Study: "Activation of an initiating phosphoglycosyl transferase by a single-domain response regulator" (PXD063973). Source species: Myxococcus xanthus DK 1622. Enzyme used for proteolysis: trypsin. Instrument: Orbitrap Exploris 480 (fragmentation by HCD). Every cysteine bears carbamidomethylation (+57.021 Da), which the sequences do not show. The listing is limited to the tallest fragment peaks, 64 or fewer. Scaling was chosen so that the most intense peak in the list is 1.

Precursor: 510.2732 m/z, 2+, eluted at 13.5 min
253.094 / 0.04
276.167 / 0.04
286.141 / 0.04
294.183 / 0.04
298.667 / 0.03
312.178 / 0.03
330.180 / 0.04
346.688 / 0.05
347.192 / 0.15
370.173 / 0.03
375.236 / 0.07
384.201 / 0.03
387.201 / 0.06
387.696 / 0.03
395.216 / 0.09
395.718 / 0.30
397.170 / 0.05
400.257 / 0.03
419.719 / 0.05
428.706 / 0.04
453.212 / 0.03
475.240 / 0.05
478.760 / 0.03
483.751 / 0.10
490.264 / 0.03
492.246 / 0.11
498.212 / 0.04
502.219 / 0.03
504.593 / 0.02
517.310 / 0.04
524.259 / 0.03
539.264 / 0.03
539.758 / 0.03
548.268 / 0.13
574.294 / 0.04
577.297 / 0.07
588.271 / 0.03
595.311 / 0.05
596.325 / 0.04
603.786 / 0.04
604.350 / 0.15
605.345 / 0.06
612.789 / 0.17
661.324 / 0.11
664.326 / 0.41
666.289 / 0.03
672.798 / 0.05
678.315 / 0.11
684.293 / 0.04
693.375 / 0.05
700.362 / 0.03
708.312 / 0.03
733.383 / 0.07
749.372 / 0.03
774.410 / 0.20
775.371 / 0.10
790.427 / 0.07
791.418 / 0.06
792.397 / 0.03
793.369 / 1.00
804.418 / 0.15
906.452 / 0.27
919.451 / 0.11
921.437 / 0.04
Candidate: ILESSDVTR (0.99)
Explained intensity: 36%
Neutral mass: 1018.532 Da
Peaks accounted for: {"793.369": "y7", "664.326": "y6", "906.452": "y8", "775.371": "y7-H2O", "577.297": "y5", "375.236": "y3", "276.167": "y2", "490.264": "y4"}